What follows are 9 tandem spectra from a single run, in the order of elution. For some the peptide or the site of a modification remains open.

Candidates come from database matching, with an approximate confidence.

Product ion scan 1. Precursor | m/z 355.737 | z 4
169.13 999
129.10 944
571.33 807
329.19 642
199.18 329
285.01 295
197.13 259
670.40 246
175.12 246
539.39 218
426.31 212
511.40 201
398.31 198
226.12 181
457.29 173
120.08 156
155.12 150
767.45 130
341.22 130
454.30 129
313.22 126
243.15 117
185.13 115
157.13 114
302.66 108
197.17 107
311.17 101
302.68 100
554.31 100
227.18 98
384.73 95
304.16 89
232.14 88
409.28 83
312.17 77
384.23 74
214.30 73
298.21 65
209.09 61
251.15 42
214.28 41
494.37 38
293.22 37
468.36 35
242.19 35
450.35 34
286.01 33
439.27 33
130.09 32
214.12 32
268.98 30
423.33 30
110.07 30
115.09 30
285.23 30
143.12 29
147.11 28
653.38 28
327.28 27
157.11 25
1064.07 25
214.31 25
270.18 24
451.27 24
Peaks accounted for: 175.12 (y1 +R) | 232.14 (y2 +G) | 329.19 (y3 +P) | 457.29 (y4 +K) | 571.33 (y5 +N) | 670.40 (y6 +V) | 767.45 (y7 +P) | 384.23 (y7++) | 227.18 (b2 +II) | 468.36 (b4 +KL) | 539.39 (b5 +A) | 157.11 (y1-H2O) | 312.17 (y3-NH3) | 554.31 (y5-NH3) | 653.38 (y6-NH3) | 169.13 (b3-H2O++) | 450.35 (b4-H2O) | 199.18 (a2) | 327.28 (a3) | 511.40 (a5) | 157.13 (int. LA-CO) | 185.13 (int. LA) | 197.13 (int. PV) | 214.12 (int. VN) | 242.19 (int. IK) | 243.15 (int. NK) | 298.21 (int. LAI) | 311.17 (int. PVN) | 313.22 (int. KLA) | 426.31 (int. IKLA) | 439.27 (int. PVNK) | 384.73 (y7++ M+1)
Top candidate: IIKLAIPVNKPGR via the M+1 peak
ID confidence: 99%
Close rivals: n/a

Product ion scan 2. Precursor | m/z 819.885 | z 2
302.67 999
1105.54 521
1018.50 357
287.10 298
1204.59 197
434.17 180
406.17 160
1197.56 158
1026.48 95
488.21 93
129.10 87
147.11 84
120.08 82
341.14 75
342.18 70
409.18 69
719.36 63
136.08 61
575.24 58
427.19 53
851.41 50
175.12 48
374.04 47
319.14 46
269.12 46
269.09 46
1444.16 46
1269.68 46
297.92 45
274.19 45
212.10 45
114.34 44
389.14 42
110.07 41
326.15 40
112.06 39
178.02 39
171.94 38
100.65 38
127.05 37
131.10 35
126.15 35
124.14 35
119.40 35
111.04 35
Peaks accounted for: 175.12 (y1 +R) | 274.19 (y2 +V) | 719.36 (y7) | 1018.50 (y10 +PAM) | 1105.54 (y11 +S) | 1204.59 (y12 +V) | 287.10 (b3 +DGN) | 434.17 (b4 +F) | 269.09 (b3-H2O) | 406.17 (a4) | 319.14 (int. GNF) | 120.08 (immonium F)
Top candidate: DGNFVSPAMTASGEVR via the M+1 peak
ID confidence: 90%
Close rivals: n/a

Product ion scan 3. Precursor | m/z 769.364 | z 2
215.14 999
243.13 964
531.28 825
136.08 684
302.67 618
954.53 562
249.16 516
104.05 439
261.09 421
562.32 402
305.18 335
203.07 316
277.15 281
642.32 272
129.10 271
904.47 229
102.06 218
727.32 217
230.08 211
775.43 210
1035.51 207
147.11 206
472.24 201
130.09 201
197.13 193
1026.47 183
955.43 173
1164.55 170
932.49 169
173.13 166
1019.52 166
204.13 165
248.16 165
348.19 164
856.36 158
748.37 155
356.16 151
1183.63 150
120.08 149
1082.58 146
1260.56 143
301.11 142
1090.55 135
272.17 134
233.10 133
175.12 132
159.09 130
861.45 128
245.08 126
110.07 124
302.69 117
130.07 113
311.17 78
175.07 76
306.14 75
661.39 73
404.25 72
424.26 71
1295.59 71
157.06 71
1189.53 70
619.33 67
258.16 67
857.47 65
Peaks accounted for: 175.12 (y1 +R) | 727.32 (y6) | 856.36 (y7 +E) | 955.43 (y8 +V) | 1026.47 (y9 +A) | 1189.53 (y10 +Y) | 1260.56 (y11 +A) | 277.15 (b2 +YI) | 348.19 (b3 +A) | 249.16 (a2) | 306.14 (int. AYA) | 102.06 (immonium E) | 104.05 (immonium M) | 136.08 (immonium Y)
Top candidate: YIAYAVEGSNYMR via the M+1 peak
ID confidence: 95%
Close rivals: n/a

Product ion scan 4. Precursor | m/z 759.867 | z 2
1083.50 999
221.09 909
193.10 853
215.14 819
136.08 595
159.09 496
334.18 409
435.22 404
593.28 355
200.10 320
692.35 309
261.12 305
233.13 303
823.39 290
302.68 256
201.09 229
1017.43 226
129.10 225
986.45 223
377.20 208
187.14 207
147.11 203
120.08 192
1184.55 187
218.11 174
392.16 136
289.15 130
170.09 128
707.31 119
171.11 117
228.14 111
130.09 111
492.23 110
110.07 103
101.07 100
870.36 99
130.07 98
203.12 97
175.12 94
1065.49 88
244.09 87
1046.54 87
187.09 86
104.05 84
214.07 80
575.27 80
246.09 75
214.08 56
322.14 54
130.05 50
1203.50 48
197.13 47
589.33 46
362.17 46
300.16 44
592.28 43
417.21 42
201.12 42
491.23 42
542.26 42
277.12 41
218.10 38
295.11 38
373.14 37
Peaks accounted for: 147.11 (y1 +K) | 377.20 (y3 +TE) | 492.23 (y4 +D) | 593.28 (y5 +T) | 692.35 (y6 +V) | 823.39 (y7 +M) | 986.45 (y8 +Y) | 1083.50 (y9 +P) | 542.26 (y9++) | 1184.55 (y10 +T) | 221.09 (b2 +GY) | 334.18 (b3 +I) | 435.22 (b4 +T) | 129.10 (y1-H2O) | 130.09 (y1-NH3) | 575.27 (y5-H2O) | 1065.49 (y9-H2O) | 417.21 (b4-H2O) | 193.10 (a2) | 187.14 (int. IT-CO) | 197.13 (int. IT-H2O) | 201.12 (int. VT) | 215.14 (int. IT) | 233.13 (int. PY-CO) | 261.12 (int. PY) | 295.11 (int. YM) | 362.17 (int. TPY) | 392.16 (int. PYM) | 491.23 (int. PYMV) | 592.28 (int. PYMVT) | 707.31 (int. PYMVTD) | 104.05 (immonium M) | 136.08 (immonium Y)
Top candidate: GYITPYMVTDTEK via the M+1 peak
ID confidence: 99%
Close rivals: n/a

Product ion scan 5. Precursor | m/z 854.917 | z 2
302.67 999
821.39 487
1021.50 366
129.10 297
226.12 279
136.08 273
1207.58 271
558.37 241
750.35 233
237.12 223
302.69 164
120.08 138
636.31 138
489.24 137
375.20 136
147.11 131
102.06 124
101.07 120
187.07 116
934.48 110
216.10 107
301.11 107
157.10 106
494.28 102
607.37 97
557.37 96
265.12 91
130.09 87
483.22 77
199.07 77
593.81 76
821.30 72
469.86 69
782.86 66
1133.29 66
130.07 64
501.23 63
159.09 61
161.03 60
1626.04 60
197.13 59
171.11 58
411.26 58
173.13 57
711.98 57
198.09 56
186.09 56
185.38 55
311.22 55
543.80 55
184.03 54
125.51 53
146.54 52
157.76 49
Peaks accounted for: 147.11 (y1 +K) | 375.20 (y3 +NN) | 489.24 (y4 +N) | 636.31 (y5 +F) | 750.35 (y6 +N) | 821.39 (y7 +A) | 934.48 (y8 +I) | 1021.50 (y9 +S) | 1207.58 (y10 +W) | 157.10 (b2 +VG) | 501.23 (b5 +ENT) | 130.09 (y1-NH3) | 483.22 (b5-H2O) | 129.10 (a2) | 301.11 (int. GEN) | 102.06 (immonium E) | 120.08 (immonium F) | 159.09 (immonium W)
Top candidate: VGENTWSIANFNNNK via the M+1 peak
ID confidence: 99%
Close rivals: n/a

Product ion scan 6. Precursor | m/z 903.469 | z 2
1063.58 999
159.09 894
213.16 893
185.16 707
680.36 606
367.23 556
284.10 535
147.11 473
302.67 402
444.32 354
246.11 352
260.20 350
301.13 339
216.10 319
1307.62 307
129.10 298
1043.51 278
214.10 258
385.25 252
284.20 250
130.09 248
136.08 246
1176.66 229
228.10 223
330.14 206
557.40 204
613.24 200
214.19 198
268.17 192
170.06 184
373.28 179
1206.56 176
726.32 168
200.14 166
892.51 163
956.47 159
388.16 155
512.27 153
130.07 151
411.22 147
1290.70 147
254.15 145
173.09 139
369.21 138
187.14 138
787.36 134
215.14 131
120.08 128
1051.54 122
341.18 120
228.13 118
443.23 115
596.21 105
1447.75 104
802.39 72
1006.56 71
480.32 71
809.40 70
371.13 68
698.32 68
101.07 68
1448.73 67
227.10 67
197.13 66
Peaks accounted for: none made
Top candidate: unassigned

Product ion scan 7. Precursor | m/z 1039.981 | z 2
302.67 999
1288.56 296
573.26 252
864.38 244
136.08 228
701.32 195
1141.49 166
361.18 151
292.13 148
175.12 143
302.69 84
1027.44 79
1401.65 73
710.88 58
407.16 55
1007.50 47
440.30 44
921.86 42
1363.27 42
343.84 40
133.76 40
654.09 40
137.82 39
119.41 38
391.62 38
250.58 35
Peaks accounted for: 175.12 (y1 +R) | 361.18 (y3 +AD) | 573.26 (y5 +PD) | 701.32 (y7 +GA) | 864.38 (y8 +Y) | 1027.44 (y9 +Y) | 1141.49 (y10 +N) | 1288.56 (y11 +F) | 1401.65 (y12 +L) | 292.13 (int. YQ) | 407.16 (int. N(deam)YQ) | 136.08 (immonium Y)
Top candidate: LGTN(deam)YQLFNYYGAPDADR
ID confidence: 60%
Close rivals: LGTNYQLFNYYGAPDADR via the M+1 peak (15%); LGTNYQ(deam)LFNYYGAPDADR (15%)

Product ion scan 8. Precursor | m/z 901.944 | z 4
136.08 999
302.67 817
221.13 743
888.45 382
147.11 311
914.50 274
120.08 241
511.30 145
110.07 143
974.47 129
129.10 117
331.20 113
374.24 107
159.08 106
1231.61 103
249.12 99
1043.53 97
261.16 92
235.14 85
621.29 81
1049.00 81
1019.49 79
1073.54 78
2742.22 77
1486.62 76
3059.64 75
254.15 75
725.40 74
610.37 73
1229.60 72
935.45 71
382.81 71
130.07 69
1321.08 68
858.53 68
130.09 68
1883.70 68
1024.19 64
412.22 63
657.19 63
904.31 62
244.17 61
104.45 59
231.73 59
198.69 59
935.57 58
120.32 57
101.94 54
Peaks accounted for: 147.11 (y1 +K) | 261.16 (y2 +N) | 374.24 (y3 +L) | 511.30 (y4 +H) | 610.37 (y5 +V) | 725.40 (y6 +D) | 888.45 (y7 +Y) | 1019.49 (y8 +M) | 935.45 (y16++) | 249.12 (b2 +TF) | 974.47 (b8) | 1073.54 (b9 +V) | 1231.61 (b11 +TG) | 129.10 (y1-H2O) | 130.09 (y1-NH3) | 221.13 (a2) | 159.08 (int. TG) | 110.07 (immonium H) | 120.08 (immonium F) | 136.08 (immonium Y)
Top candidate: TFPNHYTIVTGLYPESHGIIDNNMYDVHLNK via the M+2 peak
ID confidence: 75%
Close rivals: TFPNHYTIVTGLYPESHGIIDN(deam)NMYDVHLNK via the M+1 peak (10%); TFPNHYTIVTGLYPESHGIIDNN(deam)MYDVHLNK via the M+1 peak (5%)

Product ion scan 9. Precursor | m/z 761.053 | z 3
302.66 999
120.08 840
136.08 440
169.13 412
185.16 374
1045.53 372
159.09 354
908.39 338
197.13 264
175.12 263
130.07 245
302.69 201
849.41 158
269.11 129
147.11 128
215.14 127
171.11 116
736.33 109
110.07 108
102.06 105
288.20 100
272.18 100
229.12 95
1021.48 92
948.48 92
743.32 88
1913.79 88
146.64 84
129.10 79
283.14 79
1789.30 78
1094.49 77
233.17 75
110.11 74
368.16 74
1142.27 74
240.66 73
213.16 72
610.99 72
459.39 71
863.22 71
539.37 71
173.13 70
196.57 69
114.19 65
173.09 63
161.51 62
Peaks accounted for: 147.11 (y1 +K) | 736.33 (y6) | 849.41 (y7 +L) | 948.48 (y8 +V) | 1045.53 (y9 +P) | 269.11 (b2 +MH) | 908.39 (b7) | 1021.48 (b8 +I) | 129.10 (y1-H2O) | 743.32 (b6-H2O) | 102.06 (immonium E) | 110.07 (immonium H) | 120.08 (immonium F) | 136.08 (immonium Y)
Top candidate: MHYETVFILTPVLSDQQMK via the M+1 peak
ID confidence: 90%
Close rivals: n/a

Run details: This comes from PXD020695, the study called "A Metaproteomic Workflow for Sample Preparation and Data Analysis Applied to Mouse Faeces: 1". Experimental condition: organism: mouse gut metagenome; material: faeces. Enzyme: trypsin. Tandem mass spectra were obtained on Q Exactive HF by means of HCD fragmentation.